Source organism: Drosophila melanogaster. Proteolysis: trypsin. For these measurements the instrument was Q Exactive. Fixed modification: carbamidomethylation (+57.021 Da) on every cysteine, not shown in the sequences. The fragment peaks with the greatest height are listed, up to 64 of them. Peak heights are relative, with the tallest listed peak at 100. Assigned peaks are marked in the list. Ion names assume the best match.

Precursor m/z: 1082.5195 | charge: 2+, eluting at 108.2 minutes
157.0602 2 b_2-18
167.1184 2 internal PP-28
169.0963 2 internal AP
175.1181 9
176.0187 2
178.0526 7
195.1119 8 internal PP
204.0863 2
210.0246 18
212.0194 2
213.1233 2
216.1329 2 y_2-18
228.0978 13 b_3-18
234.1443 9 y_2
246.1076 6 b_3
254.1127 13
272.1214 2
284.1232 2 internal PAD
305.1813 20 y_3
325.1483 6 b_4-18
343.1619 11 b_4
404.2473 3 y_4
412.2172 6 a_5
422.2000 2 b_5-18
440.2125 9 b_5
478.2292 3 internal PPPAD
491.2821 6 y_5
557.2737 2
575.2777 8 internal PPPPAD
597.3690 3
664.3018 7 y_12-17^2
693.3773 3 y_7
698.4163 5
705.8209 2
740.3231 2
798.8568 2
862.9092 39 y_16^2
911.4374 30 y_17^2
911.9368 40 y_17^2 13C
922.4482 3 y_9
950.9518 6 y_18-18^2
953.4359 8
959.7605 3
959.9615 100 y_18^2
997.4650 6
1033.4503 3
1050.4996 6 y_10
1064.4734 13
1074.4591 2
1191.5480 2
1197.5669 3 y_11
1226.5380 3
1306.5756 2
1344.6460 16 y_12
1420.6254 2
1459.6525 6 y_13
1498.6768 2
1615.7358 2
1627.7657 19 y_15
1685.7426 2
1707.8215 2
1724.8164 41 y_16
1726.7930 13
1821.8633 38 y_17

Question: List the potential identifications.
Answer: SSAPPPPADFFQNDTTSVASK
Confidence in the match: 0.90
Also possible: nothing close

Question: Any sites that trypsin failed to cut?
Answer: It has none.